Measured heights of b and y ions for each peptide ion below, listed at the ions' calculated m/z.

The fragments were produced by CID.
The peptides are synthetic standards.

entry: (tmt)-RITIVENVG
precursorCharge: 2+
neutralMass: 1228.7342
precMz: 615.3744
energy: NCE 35
ms2:
- [357.247, 2, "b4^2+"]
- [386.271, 1, "b1"]
- [406.781, 5, "b5^2+"]
- [471.303, 25, "b6^2+"]
- [499.355, 1, "b2"]
- [528.324, 100, "b7^2+"]
- [577.858, 65, "b8^2+"]
- [600.403, 1, "b3"]
- [713.487, 3, "b4"]
- [812.556, 8, "b5"]
- [941.598, 7, "b6"]
- [1055.641, 12, "b7"]

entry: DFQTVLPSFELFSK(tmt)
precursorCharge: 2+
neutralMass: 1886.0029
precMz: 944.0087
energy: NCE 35
ms2:
- [376.276, 5, "y1"]
- [391.161, 2, "b3"]
- [463.308, 4, "y2"]
- [492.209, 3, "b4"]
- [591.277, 9, "b5"]
- [592.332, 4, "y8^2+"]
- [610.376, 4, "y3"]
- [648.874, 3, "y9^2+"]
- [704.361, 21, "b6"]
- [723.460, 3, "y4"]
- [801.414, 2, "b7"]
- [812.961, 2, "y12^2+"]
- [852.503, 5, "y5"]
- [888.446, 2, "b8"]
- [999.571, 3, "y6"]
- [1035.515, 2, "b9"]
- [1086.603, 3, "y7"]
- [1164.557, 1, "b10"]
- [1183.656, 100, "y8"]
- [1277.641, 2, "b11"]
- [1296.740, 58, "y9"]
- [1395.808, 3, "y10"]
- [1424.710, 2, "b12"]
- [1496.856, 2, "y11"]
- [1511.742, 2, "b13"]

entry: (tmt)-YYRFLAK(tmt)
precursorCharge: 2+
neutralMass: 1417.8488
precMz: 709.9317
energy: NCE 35
ms2:
- [354.236, 1, "y4^2+"]
- [376.276, 99, "y1"]
- [393.234, 35, "b1"]
- [430.237, 2, "b4^2+"]
- [432.287, 12, "y5^2+"]
- [447.313, 100, "y2"]
- [486.779, 10, "b5^2+"]
- [513.819, 9, "y6^2+"]
- [522.297, 12, "b6^2+"]
- [556.297, 23, "b2"]
- [560.397, 37, "y3"]
- [707.465, 3, "y4"]
- [712.398, 5, "b3"]
- [859.466, 12, "b4"]
- [863.566, 13, "y5"]
- [972.550, 21, "b5"]
- [1026.630, 34, "y6"]
- [1043.588, 64, "b6"]

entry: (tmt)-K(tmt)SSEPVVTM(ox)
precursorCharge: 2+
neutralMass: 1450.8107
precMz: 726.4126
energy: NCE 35
ms2:
- [267.101, 10, "y2"]
- [366.169, 4, "y3"]
- [445.771, 14, "b4^2+"]
- [494.297, 8, "b5^2+"]
- [543.832, 45, "b6^2+"]
- [562.291, 14, "y5"]
- [587.428, 4, "b1"]
- [593.366, 100, "b7^2+"]
- [643.890, 59, "b8^2+"]
- [890.535, 31, "b4"]
- [1086.656, 20, "b6"]
- [1185.724, 27, "b7"]
- [1286.772, 4, "b8"]

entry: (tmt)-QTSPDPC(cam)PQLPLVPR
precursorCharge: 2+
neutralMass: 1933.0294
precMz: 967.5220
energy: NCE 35
ms2:
- [460.290, 4, "y8^2+"]
- [694.871, 2, "y12^2+"]
- [758.388, 82, "b5"]
- [919.572, 6, "y8"]
- [1015.472, 4, "b7"]
- [1176.656, 100, "y10"]
- [1240.583, 2, "b9"]
- [1353.667, 7, "b10"]
- [1388.735, 9, "y12"]
- [1475.767, 3, "y13"]
- [1576.815, 5, "y14"]
- [1662.872, 4, "b13"]

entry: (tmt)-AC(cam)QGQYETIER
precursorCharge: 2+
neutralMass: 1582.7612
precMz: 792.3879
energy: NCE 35
ms2:
- [301.207, 13, "b1"]
- [304.162, 6, "y2"]
- [324.172, 2, "y5^2+"]
- [417.246, 7, "y3"]
- [461.238, 13, "b2"]
- [498.243, 3, "y8^2+"]
- [518.293, 31, "y4"]
- [562.273, 1, "y9^2+"]
- [589.297, 24, "b3"]
- [642.288, 3, "y10^2+"]
- [646.318, 15, "b4"]
- [647.336, 11, "y5"]
- [774.377, 100, "b5"]
- [810.399, 15, "y6"]
- [937.440, 18, "b6"]
- [938.458, 18, "y7"]
- [995.479, 25, "y8"]
- [1066.483, 50, "b7"]
- [1123.538, 13, "y9"]
- [1167.530, 14, "b8"]
- [1280.614, 12, "b9"]
- [1283.568, 29, "y10"]
- [1409.657, 29, "b10"]

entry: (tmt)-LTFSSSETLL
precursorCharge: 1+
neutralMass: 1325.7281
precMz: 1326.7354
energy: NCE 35
ms2:
- [444.302, 17, "b2"]
- [591.370, 26, "b3"]
- [649.340, 2, "y6"]
- [678.402, 29, "b4"]
- [736.372, 2, "y7"]
- [765.434, 28, "b5"]
- [852.466, 31, "b6"]
- [981.509, 73, "b7"]
- [1082.557, 100, "b8"]
- [1195.641, 45, "b9"]

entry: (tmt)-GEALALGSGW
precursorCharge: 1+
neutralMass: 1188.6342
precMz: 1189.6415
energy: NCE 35
ms2:
- [416.234, 21, "b2"]
- [487.271, 34, "b3"]
- [600.355, 67, "b4"]
- [671.393, 100, "b5"]
- [784.477, 77, "b6"]
- [841.498, 42, "b7"]
- [928.530, 39, "b8"]
- [985.552, 27, "b9"]

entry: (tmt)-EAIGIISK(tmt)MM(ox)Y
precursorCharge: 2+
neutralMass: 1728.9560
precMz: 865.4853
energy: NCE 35
ms2:
- [329.117, 2, "y2"]
- [359.213, 36, "b1"]
- [430.250, 51, "b2"]
- [460.157, 8, "y3"]
- [543.334, 62, "b3"]
- [594.322, 3, "y8^2+"]
- [600.355, 38, "b4"]
- [635.910, 64, "b8^2+"]
- [650.864, 2, "y9^2+"]
- [686.383, 9, "y10^2+"]
- [701.431, 100, "b9^2+"]
- [713.440, 58, "b5"]
- [774.948, 65, "b10^2+"]
- [817.415, 10, "y4"]
- [826.524, 43, "b6"]
- [904.447, 32, "y5"]
- [913.556, 14, "b7"]
- [1017.531, 34, "y6"]
- [1130.615, 7, "y7"]
- [1187.637, 44, "y8"]
- [1270.813, 8, "b8"]
- [1300.721, 12, "y9"]
- [1371.758, 13, "y10"]
- [1401.854, 3, "b9"]

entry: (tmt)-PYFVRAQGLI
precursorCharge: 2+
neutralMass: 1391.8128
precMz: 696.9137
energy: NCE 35
ms2:
- [430.266, 2, "y4"]
- [446.766, 25, "b5^2+"]
- [452.274, 12, "y8^2+"]
- [482.284, 8, "b6^2+"]
- [490.286, 22, "b2"]
- [501.303, 2, "y5"]
- [546.314, 25, "b7^2+"]
- [574.824, 62, "b8^2+"]
- [631.366, 100, "b9^2+"]
- [637.355, 45, "b3"]
- [657.404, 18, "y6"]
- [736.423, 32, "b4"]
- [756.473, 20, "y7"]
- [892.524, 10, "b5"]
- [903.541, 27, "y8"]
- [963.561, 5, "b6"]
- [1066.604, 20, "y9"]
- [1091.620, 5, "b7"]
- [1148.641, 5, "b8"]
- [1261.725, 2, "b9"]

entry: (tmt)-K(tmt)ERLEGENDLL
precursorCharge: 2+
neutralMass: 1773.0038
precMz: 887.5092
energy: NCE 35
ms2:
- [557.853, 9, "b5^2+"]
- [586.364, 1, "b6^2+"]
- [587.428, 2, "b1"]
- [650.885, 8, "b7^2+"]
- [707.906, 7, "b8^2+"]
- [716.471, 8, "b2"]
- [765.420, 100, "b9^2+"]
- [821.962, 15, "b10^2+"]
- [1058.548, 3, "y9"]
- [1114.698, 2, "b5"]

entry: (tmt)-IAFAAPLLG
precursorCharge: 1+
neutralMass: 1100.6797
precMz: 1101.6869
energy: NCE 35
ms2:
- [343.254, 16, "b1"]
- [399.260, 3, "y4"]
- [414.291, 31, "b2"]
- [561.360, 47, "b3"]
- [632.397, 63, "b4"]
- [703.434, 100, "b5"]
- [800.487, 2, "b6"]
- [913.571, 11, "b7"]
- [1026.655, 6, "b8"]

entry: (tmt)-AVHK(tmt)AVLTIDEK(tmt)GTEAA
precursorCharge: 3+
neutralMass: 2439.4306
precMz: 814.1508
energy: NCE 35
ms2:
- [301.207, 18, "b1"]
- [400.276, 8, "b2"]
- [448.204, 28, "y5"]
- [467.756, 2, "y7^2+"]
- [483.318, 33, "b5^2+"]
- [532.853, 51, "b6^2+"]
- [537.335, 7, "b3"]
- [589.395, 51, "b7^2+"]
- [632.335, 5, "y10^2+"]
- [639.919, 28, "b8^2+"]
- [688.877, 5, "y11^2+"]
- [696.461, 16, "b9^2+"]
- [738.411, 3, "y12^2+"]
- [753.974, 100, "b10^2+"]
- [773.930, 7, "y13^2+"]
- [805.462, 23, "y6"]
- [818.495, 3, "b11^2+"]
- [894.593, 3, "b4"]
- [934.504, 39, "y7"]
- [952.559, 13, "y14^2+"]
- [965.630, 2, "b5"]
- [997.124, 8, "b12^2+"]
- [1021.088, 21, "y15^2+"]
- [1025.635, 7, "b13^2+"]
- [1049.531, 26, "y8"]
- [1064.698, 7, "b6"]
- [1070.623, 15, "y16^2+"]
- [1076.159, 5, "b14^2+"]
- [1140.680, 3, "b15^2+"]
- [1162.615, 11, "y9"]
- [1177.782, 3, "b7"]
- [1263.663, 20, "y10"]
- [1376.747, 13, "y11"]
- [1475.815, 7, "y12"]
- [1506.941, 2, "b10"]
- [1546.853, 5, "y13"]

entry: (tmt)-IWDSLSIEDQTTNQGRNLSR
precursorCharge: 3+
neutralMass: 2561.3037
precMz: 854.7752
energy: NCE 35
ms2:
- [343.254, 13, "b1"]
- [375.235, 2, "y3"]
- [415.733, 2, "y7^2+"]
- [472.755, 4, "y8^2+"]
- [489.278, 6, "y4"]
- [523.279, 3, "y9^2+"]
- [529.334, 11, "b2"]
- [573.802, 3, "y10^2+"]
- [637.832, 100, "y11^2+"]
- [644.361, 50, "b3"]
- [645.379, 19, "y5"]
- [695.345, 21, "y12^2+"]
- [702.401, 2, "y6"]
- [731.393, 12, "b4"]
- [759.866, 4, "y13^2+"]
- [816.408, 11, "y14^2+"]
- [830.459, 6, "y7"]
- [844.477, 11, "b5"]
- [859.924, 2, "y15^2+"]
- [916.466, 3, "y16^2+"]
- [931.509, 15, "b6"]
- [944.502, 2, "y8"]
- [959.982, 100, "y17^2+"]
- [1017.496, 15, "y18^2+"]
- [1037.524, 9, "b16^2+"]
- [1044.593, 6, "b7"]
- [1045.550, 6, "y9"]
- [1094.545, 11, "b17^2+"]
- [1110.536, 53, "y19^2+"]
- [1146.597, 1, "y10"]
- [1151.087, 6, "b18^2+"]
- [1173.635, 12, "b8"]
- [1194.603, 25, "b19^2+"]
- [1274.656, 5, "y11"]
- [1288.662, 30, "b9"]
- [1389.683, 1, "y12"]
- [1416.721, 2, "b10"]